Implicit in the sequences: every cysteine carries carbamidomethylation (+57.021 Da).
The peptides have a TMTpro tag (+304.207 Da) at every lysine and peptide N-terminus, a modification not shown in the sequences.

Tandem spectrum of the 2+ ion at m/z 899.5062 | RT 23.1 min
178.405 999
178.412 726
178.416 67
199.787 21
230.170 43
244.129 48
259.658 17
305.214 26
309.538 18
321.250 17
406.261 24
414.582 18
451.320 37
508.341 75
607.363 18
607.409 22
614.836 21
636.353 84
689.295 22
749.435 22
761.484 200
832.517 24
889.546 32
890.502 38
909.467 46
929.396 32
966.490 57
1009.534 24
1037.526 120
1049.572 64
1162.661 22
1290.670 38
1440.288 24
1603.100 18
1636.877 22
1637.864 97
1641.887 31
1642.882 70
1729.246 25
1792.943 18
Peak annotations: 451.320 = y1 +K | 508.341 = y2 +G | 607.409 = y3 +V | 761.484 = y5 +PG | 832.517 = y6 +A | 889.546 = y7 +G | 1049.572 = y8 +C | 1162.661 = y9 +I | 406.261 = b1 +T | 636.353 = b3 +TE | 749.435 = b4 +I | 909.467 = b5 +C | 966.490 = b6 +G | 1037.526 = b7 +A | 1290.670 = b10 +PGV | 1009.534 = a7 | 890.502 = precursor-H2O++ | 305.214 = intact tag
Ranked matches:
- TTEICGAPGVGK (prob. 99%)
PTMs: only the fixed ones | Intensity explained: 29% | Cleavages seen: 9 of 11 | Protein match: DNA repair protein RAD51 homolog 3 (RAD51C, O43502) | Position in protein: 120-131 | Protein's organism: Homo sapiens | Order not fixed by the main ion series: T2-E3, P8-G9

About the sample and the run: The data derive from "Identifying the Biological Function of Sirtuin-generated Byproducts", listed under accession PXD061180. Sample organism: Homo sapiens. Sample details: strain: HCT116; material: cell lysate; extract: soluble fraction after 48-58 °C heat gradient; multiplexed treatments: water control, O-acetyl-ADP-ribose, ADP-ribose, nicotinamide, NAD, AMP (1 mM each). Protease used: trypsin. For these measurements the instrument was Orbitrap Fusion Lumos and fragmentation was done by HCD.